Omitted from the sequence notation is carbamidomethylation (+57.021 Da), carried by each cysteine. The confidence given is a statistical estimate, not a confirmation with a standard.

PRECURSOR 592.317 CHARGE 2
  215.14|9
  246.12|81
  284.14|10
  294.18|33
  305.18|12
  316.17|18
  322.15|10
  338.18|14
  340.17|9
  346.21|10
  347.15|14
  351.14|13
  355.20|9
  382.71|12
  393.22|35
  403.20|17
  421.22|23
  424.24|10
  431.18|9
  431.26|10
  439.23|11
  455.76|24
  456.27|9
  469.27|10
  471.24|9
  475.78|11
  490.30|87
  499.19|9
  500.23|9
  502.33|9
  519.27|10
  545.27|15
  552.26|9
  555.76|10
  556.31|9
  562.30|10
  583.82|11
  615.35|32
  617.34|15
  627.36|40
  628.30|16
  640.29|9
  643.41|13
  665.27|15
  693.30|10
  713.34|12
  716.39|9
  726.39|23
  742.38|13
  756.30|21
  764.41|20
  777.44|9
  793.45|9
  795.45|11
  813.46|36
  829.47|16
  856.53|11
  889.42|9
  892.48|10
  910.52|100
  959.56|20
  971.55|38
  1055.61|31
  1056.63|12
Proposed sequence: CLPSVHPVFK
ID confidence: 98%
Mods: only the fixed ones | Backbone bonds with an ion: 6 of 9 | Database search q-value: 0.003 | Order not fixed by the main ion series: C1-L2, S4-V5, P7-V8
Explained peaks:
  215.14|9 ?
  246.12|81 a2
  284.14|10 ?
  294.18|33 y2
  305.18|12 ?
  316.17|18 ?
  322.15|10 ?
  338.18|14 ?
  340.17|9 ?
  346.21|10 ?
  347.15|14 ?
  351.14|13 ?
  355.20|9 ?
  382.71|12 ?
  393.22|35 ?
  403.20|17 ?
  421.22|23 int. PSVH
  424.24|10 ?
  431.18|9 ?
  431.26|10 ?
  439.23|11 ?
  455.76|24 y8++
  456.27|9 ?
  469.27|10 ?
  471.24|9 ?
  475.78|11 ?
  490.30|87 y4
  499.19|9 ?
  500.23|9 ?
  502.33|9 ?
  519.27|10 b9++
  545.27|15 ?
  552.26|9 ?
  555.76|10 ?
  556.31|9 ?
  562.30|10 ?
  583.82|11 ?
  615.35|32 ?
  617.34|15 ?
  627.36|40 y5
  628.30|16 ?
  640.29|9 ?
  643.41|13 ?
  665.27|15 ?
  693.30|10 ?
  713.34|12 ?
  716.39|9 ?
  726.39|23 ?
  742.38|13 ?
  756.30|21 ?
  764.41|20 ?
  777.44|9 ?
  793.45|9 ?
  795.45|11 y7-H2O
  813.46|36 y7
  829.47|16 ?
  856.53|11 ?
  889.42|9 ?
  892.48|10 ?
  910.52|100 y8
  959.56|20 ?
  971.55|38 ?
  1055.61|31 ?
  1056.63|12 ?

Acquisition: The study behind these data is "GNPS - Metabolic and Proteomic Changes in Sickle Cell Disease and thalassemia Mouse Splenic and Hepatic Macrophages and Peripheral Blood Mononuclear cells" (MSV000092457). The sample analysed here came from Mus musculus. The sample: material: spleen macrophages; health: beta-thalassemia; genotype: Hbbth3/+ (heterozygous beta1/beta2 globin deletion). Proteins were subjected to digestion with trypsin. Recorded on timsTOF Pro 2.